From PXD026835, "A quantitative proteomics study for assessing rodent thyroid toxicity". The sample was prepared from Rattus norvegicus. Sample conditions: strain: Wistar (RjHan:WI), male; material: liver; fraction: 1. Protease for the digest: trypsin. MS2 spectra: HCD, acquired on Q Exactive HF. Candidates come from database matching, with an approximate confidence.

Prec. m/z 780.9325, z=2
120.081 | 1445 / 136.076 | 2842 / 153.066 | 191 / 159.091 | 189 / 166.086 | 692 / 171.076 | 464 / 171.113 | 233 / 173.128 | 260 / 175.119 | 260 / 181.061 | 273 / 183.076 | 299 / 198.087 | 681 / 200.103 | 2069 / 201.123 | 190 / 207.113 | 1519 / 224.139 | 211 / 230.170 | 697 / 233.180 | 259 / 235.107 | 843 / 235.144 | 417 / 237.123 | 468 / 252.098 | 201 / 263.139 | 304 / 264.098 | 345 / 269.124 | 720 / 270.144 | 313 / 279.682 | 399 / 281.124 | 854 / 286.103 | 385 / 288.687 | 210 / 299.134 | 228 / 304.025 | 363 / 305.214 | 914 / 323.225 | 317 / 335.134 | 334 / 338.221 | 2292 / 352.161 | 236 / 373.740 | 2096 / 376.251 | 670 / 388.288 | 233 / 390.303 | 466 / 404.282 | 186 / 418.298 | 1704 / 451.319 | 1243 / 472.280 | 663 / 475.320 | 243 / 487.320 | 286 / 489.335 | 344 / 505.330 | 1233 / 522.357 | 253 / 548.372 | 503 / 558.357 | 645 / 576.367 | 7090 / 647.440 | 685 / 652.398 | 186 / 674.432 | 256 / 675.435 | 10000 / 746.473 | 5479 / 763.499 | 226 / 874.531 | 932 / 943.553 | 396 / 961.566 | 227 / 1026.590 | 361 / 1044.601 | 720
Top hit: [+304.2071]-LSAVAQSTVYAF (confidence 99%)
Chemical formula: C66[13C]7H114N14[15N]2O21 | Calculated monoisotopic mass: 1559.8520 Da | Precursor error: -1.0 ppm | Intensity explained: 71% | Cleavages seen: 9 of 11 | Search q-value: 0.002 | Source protein: Glutathione peroxidase 1 (Gpx1, P04041) | Residues: 6-17 | Protein's organism: Rattus norvegicus | Cleavage: one end was not made by the enzyme
Fragment ions: 166.086 (y1), 237.123 (y2), 418.298 (b1), 505.330 (b2), 576.367 (b3), 675.435 (b4), 746.473 (b5), 874.531 (b6), 961.566 (b7), 487.320 (b2-H2O), 558.357 (b3-H2O), 943.553 (b7-H2O), 1044.601 (b8-H2O), 390.303 (a1), 548.372 (a3), 647.440 (a4), 171.113 (int AV), 173.128 (int TV-CO), 200.103 (int AQ), 201.123 (int TV), 207.113 (int YA-CO), 235.107 (int YA), 235.144 (int VY-CO), 263.139 (int VY), 120.081 (immonium F), 136.076 (immonium Y), 305.214 (cleaved tag)